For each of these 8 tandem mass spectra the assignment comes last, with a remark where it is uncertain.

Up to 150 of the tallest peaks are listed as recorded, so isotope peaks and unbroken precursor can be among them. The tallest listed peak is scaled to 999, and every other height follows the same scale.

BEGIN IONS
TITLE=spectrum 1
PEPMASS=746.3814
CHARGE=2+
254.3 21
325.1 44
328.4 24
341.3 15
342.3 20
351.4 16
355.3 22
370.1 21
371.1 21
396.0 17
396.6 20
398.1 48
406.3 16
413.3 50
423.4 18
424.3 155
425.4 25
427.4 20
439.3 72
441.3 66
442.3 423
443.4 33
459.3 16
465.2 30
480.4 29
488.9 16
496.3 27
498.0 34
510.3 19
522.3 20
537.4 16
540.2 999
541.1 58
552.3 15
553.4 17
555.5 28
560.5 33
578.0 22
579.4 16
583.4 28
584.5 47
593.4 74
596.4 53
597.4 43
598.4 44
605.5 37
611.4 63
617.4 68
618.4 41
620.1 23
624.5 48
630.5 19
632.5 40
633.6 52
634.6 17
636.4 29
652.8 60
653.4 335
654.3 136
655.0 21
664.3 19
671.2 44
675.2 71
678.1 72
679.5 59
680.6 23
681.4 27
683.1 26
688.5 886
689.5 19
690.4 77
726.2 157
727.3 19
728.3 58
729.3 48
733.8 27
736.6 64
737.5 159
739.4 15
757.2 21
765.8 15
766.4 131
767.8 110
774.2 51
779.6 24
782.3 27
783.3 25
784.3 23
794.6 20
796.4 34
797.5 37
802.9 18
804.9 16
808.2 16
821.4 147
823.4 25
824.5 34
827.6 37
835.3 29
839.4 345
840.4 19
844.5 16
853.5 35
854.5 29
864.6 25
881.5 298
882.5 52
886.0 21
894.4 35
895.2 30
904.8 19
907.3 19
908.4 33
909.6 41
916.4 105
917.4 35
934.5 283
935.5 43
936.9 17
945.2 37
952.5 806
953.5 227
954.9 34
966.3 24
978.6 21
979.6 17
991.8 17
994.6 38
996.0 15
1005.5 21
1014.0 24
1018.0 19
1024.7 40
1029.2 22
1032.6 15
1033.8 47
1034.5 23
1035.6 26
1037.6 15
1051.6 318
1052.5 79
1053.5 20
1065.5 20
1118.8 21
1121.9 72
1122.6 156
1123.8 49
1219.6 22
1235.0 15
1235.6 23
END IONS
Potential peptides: {"LAGGAAGLDLLPTS[+79.9663]R": "70%", "LAGGAAGLDLLPT[+79.9663]SR": "30%"}
The peaks do not settle the modification site.
Ions assigned under the best match: a(6) (413.3), b(6)-NH3 (424.3), b(6)-NH3 isotope (425.4), y(4)-H3PO4 (442.3), b(7)-H2O (480.4), y(4) (540.2), y(4) isotope (541.1), y(5)-H3PO4 (555.5), b(8)-H2O (593.4), b(8) (611.4), y(5) (653.4), y(5) isotope (654.3), b(9) (726.2), b(9) isotope (727.3), precursor-H2O^2 (737.5), y(6) (766.4), b(10)-H2O (821.4), b(10) (839.4), b(10) isotope (840.4), y(7) (881.5), y(7) isotope (882.5), b(11)-H2O (934.5), b(11)-H2O isotope (935.5), b(11) (952.5), y(8) (994.6), y(10)-H3PO4 (1024.7), y(9) (1051.6), y(9) isotope (1052.5), y(10) (1122.6), y(10) isotope (1123.8), b(14)-H3PO4 (1219.6)

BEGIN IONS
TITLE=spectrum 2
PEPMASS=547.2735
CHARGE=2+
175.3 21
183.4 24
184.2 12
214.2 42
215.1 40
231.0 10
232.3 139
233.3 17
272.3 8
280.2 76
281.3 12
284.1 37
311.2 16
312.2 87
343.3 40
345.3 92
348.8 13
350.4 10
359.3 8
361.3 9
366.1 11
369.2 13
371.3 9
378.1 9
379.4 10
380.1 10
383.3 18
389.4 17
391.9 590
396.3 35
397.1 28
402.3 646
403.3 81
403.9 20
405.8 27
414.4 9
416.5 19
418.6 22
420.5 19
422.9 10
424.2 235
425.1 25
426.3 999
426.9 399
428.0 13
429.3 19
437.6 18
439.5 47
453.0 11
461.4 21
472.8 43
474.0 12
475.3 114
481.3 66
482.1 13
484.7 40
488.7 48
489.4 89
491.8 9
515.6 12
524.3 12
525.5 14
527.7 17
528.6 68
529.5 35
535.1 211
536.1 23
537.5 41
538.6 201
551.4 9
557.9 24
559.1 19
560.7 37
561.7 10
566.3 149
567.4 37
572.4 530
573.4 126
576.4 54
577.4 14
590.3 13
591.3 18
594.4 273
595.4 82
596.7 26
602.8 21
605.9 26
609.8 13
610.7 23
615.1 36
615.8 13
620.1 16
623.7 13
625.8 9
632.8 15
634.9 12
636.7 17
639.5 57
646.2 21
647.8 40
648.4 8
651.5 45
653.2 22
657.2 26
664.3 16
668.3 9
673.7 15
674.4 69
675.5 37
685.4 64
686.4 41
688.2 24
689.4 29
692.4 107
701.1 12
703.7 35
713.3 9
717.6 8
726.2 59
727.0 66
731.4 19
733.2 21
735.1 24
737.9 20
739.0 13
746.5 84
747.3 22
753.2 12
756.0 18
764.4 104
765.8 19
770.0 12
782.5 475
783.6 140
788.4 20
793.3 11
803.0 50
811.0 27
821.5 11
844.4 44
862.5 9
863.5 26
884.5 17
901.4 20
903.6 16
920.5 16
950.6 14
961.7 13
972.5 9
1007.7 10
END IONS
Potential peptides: {"SGS[+79.9663]PLGLGLGR": "98%"}
Molecular formula: C43H77N14O17P
Calculated monoisotopic mass: 1092.5329 Da
Stretches of unproven order: S1-G2, G6-L7
Ions assigned: y(1) (175.3), b(3)-H3PO4 (214.2), y(2) (232.3), a(3) (284.1), b(3) (312.2), y(3) (345.3), y(8)^2 (391.9), y(4) (402.3), y(4) isotope (403.3), b(5)-H3PO4 (424.2), b(5)-H3PO4 isotope (425.1), y(9)-H3PO4^2 (426.3), y(9)^2 (475.3), b(6)-H3PO4 (481.3), b(6)-H3PO4 isotope (482.1), precursor-H2O^2 (538.6), y(6) (572.4), y(6) isotope (573.4), b(7)-H3PO4 (594.4), b(7)-H3PO4 isotope (595.4), b(8)-H3PO4 (651.5), b(7)-H2O (674.4), b(7)-H2O isotope (675.5), y(7) (685.4), b(7) (692.4), b(9)-H3PO4 (764.4), y(8) (782.5), y(8) isotope (783.6), b(9)-H2O (844.4)

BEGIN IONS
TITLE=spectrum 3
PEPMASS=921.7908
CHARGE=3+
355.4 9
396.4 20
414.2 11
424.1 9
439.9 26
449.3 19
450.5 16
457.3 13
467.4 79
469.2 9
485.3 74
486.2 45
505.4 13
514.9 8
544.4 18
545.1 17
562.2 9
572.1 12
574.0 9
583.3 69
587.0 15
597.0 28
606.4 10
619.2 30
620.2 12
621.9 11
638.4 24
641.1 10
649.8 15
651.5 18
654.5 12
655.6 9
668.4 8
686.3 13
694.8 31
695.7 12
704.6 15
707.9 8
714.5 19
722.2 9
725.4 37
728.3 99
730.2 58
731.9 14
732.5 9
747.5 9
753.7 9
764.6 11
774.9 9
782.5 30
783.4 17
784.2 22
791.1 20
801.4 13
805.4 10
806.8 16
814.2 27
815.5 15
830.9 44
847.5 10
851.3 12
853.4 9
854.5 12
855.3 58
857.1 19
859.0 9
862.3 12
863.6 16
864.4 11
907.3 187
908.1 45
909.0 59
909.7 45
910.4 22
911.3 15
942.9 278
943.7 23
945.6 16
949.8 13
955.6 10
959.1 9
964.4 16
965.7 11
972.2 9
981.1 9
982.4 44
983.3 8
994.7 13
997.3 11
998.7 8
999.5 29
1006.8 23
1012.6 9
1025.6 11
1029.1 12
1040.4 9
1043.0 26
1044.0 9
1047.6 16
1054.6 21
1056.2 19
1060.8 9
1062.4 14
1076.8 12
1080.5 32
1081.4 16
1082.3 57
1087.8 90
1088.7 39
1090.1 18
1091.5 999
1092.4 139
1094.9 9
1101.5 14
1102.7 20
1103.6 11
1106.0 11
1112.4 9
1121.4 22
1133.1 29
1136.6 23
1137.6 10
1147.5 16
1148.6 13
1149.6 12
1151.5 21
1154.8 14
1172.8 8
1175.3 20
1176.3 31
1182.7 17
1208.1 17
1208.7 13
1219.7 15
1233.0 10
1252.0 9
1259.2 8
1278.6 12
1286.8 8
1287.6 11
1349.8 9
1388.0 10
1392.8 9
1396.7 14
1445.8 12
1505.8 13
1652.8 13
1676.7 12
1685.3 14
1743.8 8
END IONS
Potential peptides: {"AS[+79.9663]SSGLPSIAEPGAAGGWPGAHAAPVVIR": "45%", "ASS[+79.9663]SGLPSIAEPGAAGGWPGAHAAPVVIR": "35%", "ASSS[+79.9663]GLPSIAEPGAAGGWPGAHAAPVVIR": "15%"}
The peaks do not settle the modification site.
Ions assigned under the best match: y(9)^2 (467.4), b(6)-H3PO4 (485.3), y(7) (725.4), y(15)^2 (730.2), b(9)-H3PO4 (782.5), b(9)-H3PO4 isotope (783.4), y(19)^2 or b(20)-H2O^2 (907.3), b(11)-H3PO4 (982.4), b(11)-H3PO4 isotope (983.3), b(23)-H3PO4^2 (1006.8), b(11) (1080.5), b(11) isotope (1081.4), y(11) (1087.8), y(11) isotope (1088.7), y(23)^2 or b(24)^2 (1091.5), b(13)-H3PO4 (1136.6), b(13)-H3PO4 isotope (1137.6), y(25)^2 (1176.3)

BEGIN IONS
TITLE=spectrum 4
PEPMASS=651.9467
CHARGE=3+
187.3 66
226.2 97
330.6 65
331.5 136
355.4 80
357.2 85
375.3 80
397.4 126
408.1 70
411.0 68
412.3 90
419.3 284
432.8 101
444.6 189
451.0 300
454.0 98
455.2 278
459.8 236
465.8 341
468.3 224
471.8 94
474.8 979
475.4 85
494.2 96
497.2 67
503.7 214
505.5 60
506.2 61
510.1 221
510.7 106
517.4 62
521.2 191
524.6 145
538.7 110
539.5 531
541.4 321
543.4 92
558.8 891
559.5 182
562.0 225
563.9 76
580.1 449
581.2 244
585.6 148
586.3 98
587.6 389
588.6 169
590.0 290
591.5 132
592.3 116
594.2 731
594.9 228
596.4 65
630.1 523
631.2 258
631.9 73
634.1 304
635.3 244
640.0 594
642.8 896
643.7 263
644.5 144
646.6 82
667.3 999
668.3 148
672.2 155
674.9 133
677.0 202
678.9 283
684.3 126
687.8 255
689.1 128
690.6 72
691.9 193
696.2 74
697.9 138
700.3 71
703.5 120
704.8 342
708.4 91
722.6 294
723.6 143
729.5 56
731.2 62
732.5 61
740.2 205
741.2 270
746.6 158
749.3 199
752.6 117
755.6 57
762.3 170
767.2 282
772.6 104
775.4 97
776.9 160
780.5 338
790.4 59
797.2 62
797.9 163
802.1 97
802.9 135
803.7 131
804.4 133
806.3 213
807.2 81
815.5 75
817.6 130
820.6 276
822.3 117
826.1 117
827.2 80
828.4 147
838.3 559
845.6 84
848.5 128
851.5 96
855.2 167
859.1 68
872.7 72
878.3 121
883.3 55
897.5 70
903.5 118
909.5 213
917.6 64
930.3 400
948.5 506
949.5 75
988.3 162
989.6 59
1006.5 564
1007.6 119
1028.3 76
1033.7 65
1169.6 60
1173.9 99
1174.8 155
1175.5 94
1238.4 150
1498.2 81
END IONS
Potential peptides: {"GSDS[+79.9663]PATAAPAPALSEM[+15.9949]ER": "80%", "GS[+79.9663]DSPATAAPAPALSEM[+15.9949]ER": "15%"}
The peaks do not settle the modification site.
Ions assigned under the best match: y(3)^2 (226.2), b(10)-H3PO4^2 (419.3), y(3) (451.0), b(10)^2 (468.3), y(8)^2 (474.8), b(6)-H3PO4 (497.2), b(11)^2 or b(12)-H3PO4^2 (503.7), b(5)-H2O (506.2), b(13)-H3PO4^2 (538.7), y(10)^2 (558.8), y(4) (580.1), b(13)^2 (587.6), y(11)^2 (594.2), y(12)^2 (630.1), y(5) (667.3), y(5) isotope (668.3), b(15)^2 (687.8), b(7) (696.2), b(16)-H3PO4^2 (703.5), b(8)-H2O (749.3), b(16)^2 (752.6), y(15)-H2O^2 (755.6), b(8) (767.2), b(17)-H3PO4^2 (776.9), y(6) (780.5), b(17)^2 (826.1), b(9) (838.3), y(7) (851.5), y(8) (948.5), y(8) isotope (949.5), b(11) (1006.5), b(11) isotope (1007.6), y(11)-H2O (1169.6)

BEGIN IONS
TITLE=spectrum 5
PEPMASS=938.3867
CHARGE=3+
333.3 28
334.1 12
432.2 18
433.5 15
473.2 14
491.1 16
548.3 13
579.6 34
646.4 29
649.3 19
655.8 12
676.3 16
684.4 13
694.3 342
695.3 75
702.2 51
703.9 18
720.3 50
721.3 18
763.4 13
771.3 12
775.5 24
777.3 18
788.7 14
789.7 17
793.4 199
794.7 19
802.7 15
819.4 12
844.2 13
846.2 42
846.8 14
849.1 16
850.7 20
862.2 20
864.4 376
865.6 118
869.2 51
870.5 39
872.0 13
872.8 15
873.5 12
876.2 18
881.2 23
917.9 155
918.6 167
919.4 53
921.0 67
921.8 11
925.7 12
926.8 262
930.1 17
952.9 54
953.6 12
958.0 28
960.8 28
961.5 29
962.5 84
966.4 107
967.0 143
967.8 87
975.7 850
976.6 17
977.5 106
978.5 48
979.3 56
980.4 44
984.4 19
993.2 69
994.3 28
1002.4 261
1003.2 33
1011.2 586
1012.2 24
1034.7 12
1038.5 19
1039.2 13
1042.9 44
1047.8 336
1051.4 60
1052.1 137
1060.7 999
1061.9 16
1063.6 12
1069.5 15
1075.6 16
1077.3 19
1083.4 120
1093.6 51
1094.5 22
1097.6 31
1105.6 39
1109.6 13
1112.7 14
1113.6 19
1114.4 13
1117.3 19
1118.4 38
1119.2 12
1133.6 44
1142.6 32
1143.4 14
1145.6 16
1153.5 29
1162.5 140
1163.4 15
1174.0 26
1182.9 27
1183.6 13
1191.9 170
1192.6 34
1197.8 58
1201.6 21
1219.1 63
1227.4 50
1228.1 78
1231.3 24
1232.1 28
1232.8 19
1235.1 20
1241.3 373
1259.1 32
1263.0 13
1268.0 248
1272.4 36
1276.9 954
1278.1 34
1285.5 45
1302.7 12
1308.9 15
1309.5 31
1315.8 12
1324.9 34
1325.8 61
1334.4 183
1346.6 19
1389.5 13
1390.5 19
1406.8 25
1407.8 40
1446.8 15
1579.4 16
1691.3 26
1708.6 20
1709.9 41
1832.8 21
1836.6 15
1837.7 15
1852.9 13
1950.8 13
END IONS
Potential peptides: {"TASC[+57.0215]AGTAC[+57.0215]VNS[+79.9663]FGDEQLAVDM[+15.9949]VADK": "99%"}
Molecular formula: C110H178N31O47PS3
Calculated monoisotopic mass: 2812.1391 Da
Stretches of unproven order: T1-C4, A5-G6, C9-V10, S12-F13, G14-E16, D21-V23
Ions assigned: y(3) (333.3), y(6) (694.3), y(6) isotope (695.3), b(8)-H2O (702.2), b(8) (720.3), b(8) isotope (721.3), y(7)-H2O (775.5), y(7) (793.4), y(8) (864.4), y(8) isotope (865.6), y(16)-H3PO4^2 (869.2), y(16)^2 (917.9), b(18)-H3PO4^2 (926.8), b(10)-H2O (961.5), b(18)-H2O^2 (966.4), b(18)^2 (975.7), y(9) (977.5), y(9) isotope (978.5), b(10) (979.3), b(10) isotope (980.4), b(19)^2 (1011.2), y(18)^2 (1047.8), b(20)^2 (1060.7), y(19)^2 (1083.4), b(11) (1093.6), b(11) isotope (1094.5), y(10) (1105.6), y(20)^2 (1133.6), b(22)-H3PO4^2 (1142.6), b(22)^2 or b(23)-H3PO4^2 (1191.9), y(22)^2 (1197.8), b(23)-H2O^2 (1232.1), b(23)^2 (1241.3), b(24)-H2O^2 or b(24)-NH3^2 (1268.0), b(24)^2 (1276.9), b(13)-H3PO4 (1309.5), b(25)^2 (1334.4), y(13) (1406.8)

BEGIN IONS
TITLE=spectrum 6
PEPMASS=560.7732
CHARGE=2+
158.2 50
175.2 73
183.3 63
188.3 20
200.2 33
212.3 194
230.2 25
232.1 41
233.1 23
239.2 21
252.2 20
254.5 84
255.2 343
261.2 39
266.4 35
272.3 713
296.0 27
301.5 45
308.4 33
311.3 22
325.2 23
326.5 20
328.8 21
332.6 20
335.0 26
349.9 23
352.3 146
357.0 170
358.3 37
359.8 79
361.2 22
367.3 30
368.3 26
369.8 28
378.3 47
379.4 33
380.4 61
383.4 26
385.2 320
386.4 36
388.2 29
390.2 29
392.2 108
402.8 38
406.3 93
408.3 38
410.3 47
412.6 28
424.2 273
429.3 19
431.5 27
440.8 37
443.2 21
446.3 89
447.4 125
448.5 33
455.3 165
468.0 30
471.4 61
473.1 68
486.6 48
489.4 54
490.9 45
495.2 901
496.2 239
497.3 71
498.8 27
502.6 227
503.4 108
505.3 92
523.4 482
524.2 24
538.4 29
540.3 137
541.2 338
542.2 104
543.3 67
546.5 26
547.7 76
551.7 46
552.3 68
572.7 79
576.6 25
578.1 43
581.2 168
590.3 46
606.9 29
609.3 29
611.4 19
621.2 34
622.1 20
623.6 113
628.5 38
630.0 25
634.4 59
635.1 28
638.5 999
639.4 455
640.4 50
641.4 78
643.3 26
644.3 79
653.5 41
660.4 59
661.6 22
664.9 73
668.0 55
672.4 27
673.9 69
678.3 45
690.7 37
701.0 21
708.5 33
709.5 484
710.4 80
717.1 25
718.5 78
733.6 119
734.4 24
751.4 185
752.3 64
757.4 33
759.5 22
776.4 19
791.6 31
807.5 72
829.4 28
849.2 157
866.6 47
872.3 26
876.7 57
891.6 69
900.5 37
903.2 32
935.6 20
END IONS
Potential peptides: {"S[+79.9663]SDIGVPLPR": "60%", "SS[+79.9663]DIGVPLPR": "35%"}
The peaks do not settle the modification site.
Ions assigned under the best match: y(1) (175.2), b(2) (255.2), y(2) (272.3), b(3)-H2O (352.3), y(3) or b(4)-H3PO4 (385.2), a(4) (455.3), b(5) (540.3), b(6)-H3PO4 (541.2), b(6)-H3PO4 isotope (542.2), y(5) (581.2), y(6) (638.5), y(6) isotope (639.4), y(7) or b(8)-H3PO4 (751.4), b(8) (849.2), y(8) (866.6), y(9)-H2O (935.6)

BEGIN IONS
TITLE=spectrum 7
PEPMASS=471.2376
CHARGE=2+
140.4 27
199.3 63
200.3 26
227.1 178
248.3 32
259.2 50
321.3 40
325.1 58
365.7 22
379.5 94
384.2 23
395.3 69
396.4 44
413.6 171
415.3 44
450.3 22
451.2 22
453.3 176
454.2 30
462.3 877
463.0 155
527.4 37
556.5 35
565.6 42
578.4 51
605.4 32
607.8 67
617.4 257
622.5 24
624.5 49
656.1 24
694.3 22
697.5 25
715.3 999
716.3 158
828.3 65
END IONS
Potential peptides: {"LLSGGVS[+79.9663]TK": "55%", "LLS[+79.9663]GGVSTK": "10%", "anything else": "35%"}
The peaks do not settle the modification site.
Ions assigned under the best match: a(2) (199.3), b(2) (227.1), y(2) (248.3), y(8)-H3PO4^2 (365.7), y(3) (415.3), precursor-H2O^2 (462.3), b(6) (527.4), y(7)-H3PO4 (617.4), b(7) (694.3), b(8)-H3PO4 (697.5), y(7) (715.3), y(7) isotope (716.3), y(8) (828.3)

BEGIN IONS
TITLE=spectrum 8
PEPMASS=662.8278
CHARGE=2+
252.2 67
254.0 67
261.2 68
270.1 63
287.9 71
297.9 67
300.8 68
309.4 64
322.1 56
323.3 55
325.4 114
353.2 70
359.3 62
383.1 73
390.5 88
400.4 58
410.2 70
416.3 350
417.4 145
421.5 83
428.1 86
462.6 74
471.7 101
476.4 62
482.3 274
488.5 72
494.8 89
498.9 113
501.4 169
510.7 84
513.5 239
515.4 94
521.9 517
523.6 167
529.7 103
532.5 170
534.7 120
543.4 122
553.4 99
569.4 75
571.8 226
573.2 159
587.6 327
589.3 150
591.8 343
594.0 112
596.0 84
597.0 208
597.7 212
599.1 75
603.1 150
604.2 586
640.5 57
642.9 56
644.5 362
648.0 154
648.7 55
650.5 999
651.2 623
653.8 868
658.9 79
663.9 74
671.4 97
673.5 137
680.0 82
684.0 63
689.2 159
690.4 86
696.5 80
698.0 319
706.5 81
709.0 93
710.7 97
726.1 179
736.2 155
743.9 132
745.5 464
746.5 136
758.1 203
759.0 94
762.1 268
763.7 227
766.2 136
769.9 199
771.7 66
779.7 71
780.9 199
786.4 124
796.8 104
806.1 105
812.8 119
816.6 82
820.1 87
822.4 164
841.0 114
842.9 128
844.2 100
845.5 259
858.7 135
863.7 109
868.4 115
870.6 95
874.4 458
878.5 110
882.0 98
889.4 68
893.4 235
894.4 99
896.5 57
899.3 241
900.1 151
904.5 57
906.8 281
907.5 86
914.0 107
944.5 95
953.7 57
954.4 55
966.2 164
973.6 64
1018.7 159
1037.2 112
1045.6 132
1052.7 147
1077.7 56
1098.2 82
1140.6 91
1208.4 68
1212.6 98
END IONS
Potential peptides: {"LAS[+79.9663]VESELGALR": "90%"}
Molecular formula: C53H94N15O22P
Calculated monoisotopic mass: 1323.6435 Da
Stretches of unproven order: L1-A2, S6-L8, A10-R12
Ions assigned: b(3)-H3PO4 (254.0), b(4)-H3PO4 (353.2), y(3) (359.3), y(4) (416.3), b(5)-H3PO4 (482.3), y(10)-H3PO4^2 (521.9), b(6)-H3PO4 (569.4), y(6)-H2O (640.5), precursor-H2O^2 (653.8), y(7) (745.5), y(7) isotope (746.5), b(9)-H3PO4 (868.4), y(8) (874.4), y(9) (973.6), b(11)-H3PO4 (1052.7), y(10) (1140.6)

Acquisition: Conditions of this sample: organism: Chlamydomonas reinhardtii; material: cells; genotype: tar1-1 mutant; medium: photoautotrophic, nitrogen-deficient, air with 5% CO2. The digestion used trypsin. Analysis was carried out on LTQ Orbitrap. The fragment scans are low resolution (about ±0.5 m/z).